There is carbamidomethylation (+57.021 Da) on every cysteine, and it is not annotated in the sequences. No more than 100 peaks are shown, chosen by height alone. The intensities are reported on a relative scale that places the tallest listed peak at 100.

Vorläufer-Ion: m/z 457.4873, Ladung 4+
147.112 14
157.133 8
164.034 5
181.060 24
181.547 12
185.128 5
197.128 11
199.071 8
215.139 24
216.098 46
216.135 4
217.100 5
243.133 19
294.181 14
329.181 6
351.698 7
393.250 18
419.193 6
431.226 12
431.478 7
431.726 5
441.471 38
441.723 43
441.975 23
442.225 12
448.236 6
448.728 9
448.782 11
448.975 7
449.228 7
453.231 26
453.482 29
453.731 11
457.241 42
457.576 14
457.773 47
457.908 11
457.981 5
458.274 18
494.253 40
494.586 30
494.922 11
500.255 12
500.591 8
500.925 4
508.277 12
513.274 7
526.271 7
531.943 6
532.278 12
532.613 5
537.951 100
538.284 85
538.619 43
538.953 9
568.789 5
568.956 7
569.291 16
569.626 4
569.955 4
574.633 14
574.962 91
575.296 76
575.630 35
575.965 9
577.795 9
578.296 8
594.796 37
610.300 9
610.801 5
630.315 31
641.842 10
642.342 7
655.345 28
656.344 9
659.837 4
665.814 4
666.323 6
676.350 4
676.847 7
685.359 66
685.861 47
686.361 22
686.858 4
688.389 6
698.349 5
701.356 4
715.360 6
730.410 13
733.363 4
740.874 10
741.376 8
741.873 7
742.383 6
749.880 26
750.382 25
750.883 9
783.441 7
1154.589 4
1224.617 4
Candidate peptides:
1. SQLESKENQKFDVFK | 99%
Modified residues: none | Chemical formula: C81H127N21O27 | Mass error: -0.5 ppm | Bonds covered: 12 of 14 | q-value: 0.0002 | Taxon: Mus musculus | Precursor neutral mass: 1825.920 Da
Ion assignments: 147.112 y1; 294.181 y2; 393.250 y3; 197.128 y3++; 508.277 y4; 655.345 y5; 783.441 y6; 513.274 y8++; 1154.589 y9; 577.795 y9++; 641.842 y10++; 685.359 y11++; 749.880 y12++; 500.255 y12+++; 537.951 y13+++; 216.098 b2; 329.181 b3; 568.789 y9-H2O++; 676.350 y11-H2O++; 676.847 y11-NH3++; 740.874 y12-H2O++; 199.071 b2-NH3; 453.231 p-NH3++++; 215.139 int(LE-CO); 216.135 int(SK); 243.133 int(LE); 217.100 b2 M+1; 453.482 p-NH3++++ M+1; 453.731 p-NH3++++ M+2; 500.591 y12+++ M+1; 500.925 y12+++ M+2; 538.284 y13+++ M+1; 538.619 y13+++ M+2; 538.953 y13+++ M+3; 578.296 y9++ M+1; 642.342 y10++ M+1; 656.344 y5 M+1; 685.861 y11++ M+1; 686.361 y11++ M+2; 686.858 y11++ M+3; 741.376 y12-H2O++ M+1; 741.873 y12-H2O++ M+2; 750.382 y12++ M+1; 750.883 y12++ M+2

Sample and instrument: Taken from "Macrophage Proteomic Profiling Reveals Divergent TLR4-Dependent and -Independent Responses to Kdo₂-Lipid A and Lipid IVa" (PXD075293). Species: Mus musculus. The peptides result from digestion with trypsin. Instrument used: LTQ Orbitrap Elite. Fragmentation used: HCD.